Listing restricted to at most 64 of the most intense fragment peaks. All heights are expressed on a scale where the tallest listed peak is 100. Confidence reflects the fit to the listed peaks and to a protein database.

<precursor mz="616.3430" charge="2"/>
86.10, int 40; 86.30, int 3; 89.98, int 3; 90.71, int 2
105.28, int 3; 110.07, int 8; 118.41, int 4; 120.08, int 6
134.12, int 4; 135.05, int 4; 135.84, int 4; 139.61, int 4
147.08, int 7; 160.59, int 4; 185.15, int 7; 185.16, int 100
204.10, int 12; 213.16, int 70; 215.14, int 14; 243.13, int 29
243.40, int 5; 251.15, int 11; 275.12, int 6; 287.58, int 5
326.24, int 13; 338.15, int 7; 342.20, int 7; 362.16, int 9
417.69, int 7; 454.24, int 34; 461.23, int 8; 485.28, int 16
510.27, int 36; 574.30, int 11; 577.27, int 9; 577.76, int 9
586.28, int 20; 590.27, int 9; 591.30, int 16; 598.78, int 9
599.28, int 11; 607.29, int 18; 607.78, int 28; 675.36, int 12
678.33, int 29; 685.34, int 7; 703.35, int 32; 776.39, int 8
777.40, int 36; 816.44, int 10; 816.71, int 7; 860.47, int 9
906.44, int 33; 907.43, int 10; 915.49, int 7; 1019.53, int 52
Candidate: LVLEVSHHLGQ
Certainty: 99%
Precursor error: -0.5 ppm; Backbone bonds with an ion: 8 of 10; Cleavage: one end was not made by the enzyme
Fragment ions: imm(L/I) 86.10 | imm(H) 110.07 | y1 147.08 | a2 185.16 | y2 204.10 | b2 213.16 | int(LE-28) 215.14 | int(LE) 243.13 | int(HL) 251.15 | int(HH) 275.12 | b3 326.24 | int(VLE) 342.20 | int(SHH) 362.16 | y4 454.24 | int(VSHH) 461.23 | y9^2+ 510.27 | y5 591.30 | y6 678.33 | y7 777.40 | y8 906.44 | y9 1019.53

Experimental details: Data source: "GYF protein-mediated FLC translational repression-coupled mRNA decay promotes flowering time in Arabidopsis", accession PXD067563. The sample analysed here came from Arabidopsis thaliana. Recorded for this sample: material: seedlings; time: 1 week old; genotype: wild type; treatment: GFP-Trap pull-down; extract: GFP-Trap immunoprecipitate, on-bead digest. Digestion was done with trypsin. The mass spectrometer used was Orbitrap Eclipse, with HCD as the fragmentation method.